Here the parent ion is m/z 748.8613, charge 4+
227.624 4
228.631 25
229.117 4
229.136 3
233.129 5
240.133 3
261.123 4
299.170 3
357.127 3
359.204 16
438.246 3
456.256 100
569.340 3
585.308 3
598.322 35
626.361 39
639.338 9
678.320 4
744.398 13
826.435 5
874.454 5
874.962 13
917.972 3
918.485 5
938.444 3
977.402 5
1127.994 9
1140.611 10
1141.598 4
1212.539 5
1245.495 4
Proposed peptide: EKGFEGMDTYSPYPLHGGSEALGLPPSR
Estimated probability: 90%
Formula: C133H198N34O43S
Calculated monoisotopic mass: 2991.4073 Da
Share of listed intensity explained: 72%
Protein match: Iron ABC transporter (MXAN_6081, Q1CZF7)
Precursor neutral mass: 2991.416 Da
Order not shown by the fragments: E1-Y10, P12-Y13, P14-L15, G17-L22, P26-R28
Labelled peaks:
mz,ion
456.256,y4
626.361,y6
228.631,y4²⁺
359.204,y3
744.398,y15²⁺
1140.611,y12
639.338,y13²⁺
874.454,y17²⁺
1212.539,b23²⁺
977.402,b9-H2O
233.129,PY-CO internal
261.123,PY internal
1245.495,b11
917.972,y18²⁺
569.340,y5
438.246,y4-H2O
240.133,b2-H2O

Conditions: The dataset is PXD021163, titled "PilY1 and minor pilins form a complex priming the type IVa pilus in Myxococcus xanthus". The specimen is from Myxococcus xanthus DK 1622. Experimental condition: strain: DK1622 derivative. Protease: trypsin. Instrument of acquisition: Q Exactive.